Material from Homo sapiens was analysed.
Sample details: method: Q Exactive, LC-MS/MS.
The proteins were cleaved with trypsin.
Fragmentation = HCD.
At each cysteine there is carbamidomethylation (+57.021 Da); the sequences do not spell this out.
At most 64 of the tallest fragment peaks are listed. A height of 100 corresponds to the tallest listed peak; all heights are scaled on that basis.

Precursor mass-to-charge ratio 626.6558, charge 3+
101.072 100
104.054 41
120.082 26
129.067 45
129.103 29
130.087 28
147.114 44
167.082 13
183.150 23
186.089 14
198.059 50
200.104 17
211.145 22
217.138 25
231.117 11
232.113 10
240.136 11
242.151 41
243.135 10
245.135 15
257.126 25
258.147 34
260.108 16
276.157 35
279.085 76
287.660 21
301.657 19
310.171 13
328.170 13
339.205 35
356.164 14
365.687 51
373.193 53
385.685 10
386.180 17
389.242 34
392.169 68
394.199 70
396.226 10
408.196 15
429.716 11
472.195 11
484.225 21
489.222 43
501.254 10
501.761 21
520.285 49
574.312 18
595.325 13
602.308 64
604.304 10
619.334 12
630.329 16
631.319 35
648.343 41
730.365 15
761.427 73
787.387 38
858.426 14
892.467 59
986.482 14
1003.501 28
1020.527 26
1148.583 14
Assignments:
101.072: Imm-Q
104.054: Imm-M
129.067: int(GA)
129.103: y1-18
130.087: y1-17
147.114: y1
183.150: int(LP-28)
186.089: int(QG)
200.104: int(AQ)
211.145: int(LP)
217.138: int(ML-28)
232.113: int(QM-28)
242.151: int(LQ)
243.135: int(LE)
245.135: int(ML)
257.126: int(QGA)
258.147: y2-18
260.108: int(QM)
276.157: y2
279.085: b2
328.170: b3-64
339.205: int(PLQ)
373.193: int(QML)
389.242: y3
392.169: b3
396.226: int(PLQG)
489.222: b4
501.254: int(QMLQ)
501.761: y8-18(2+)
520.285: y4
574.312: a5
595.325: int(PLQGAQ)
602.308: b5
630.329: y5-18
631.319: y5-17
648.343: y5
730.365: b6
761.427: y6
787.387: b7
858.426: b8
892.467: y7
986.482: b9
1003.501: y8-17
1020.527: y8
1148.583: y10
Rank 1: M(+15.99)MLPLQGAQMLQMLEK (probable, 90%) / MM(+15.99)LPLQGAQMLQMLEK (outside chance, 10%)
Positional isomers that this scan does not fully resolve.
Molecular formula: C80H140N20O23S4
Calculated monoisotopic mass: 1876.9283 Da
Intensity explained: 78%
Bonds covered: 14 of 15
Protein match: Glycine N-acyltransferase (GLYAT, Q6IB77)
Protein positions: 1-16
Taxon: Homo sapiens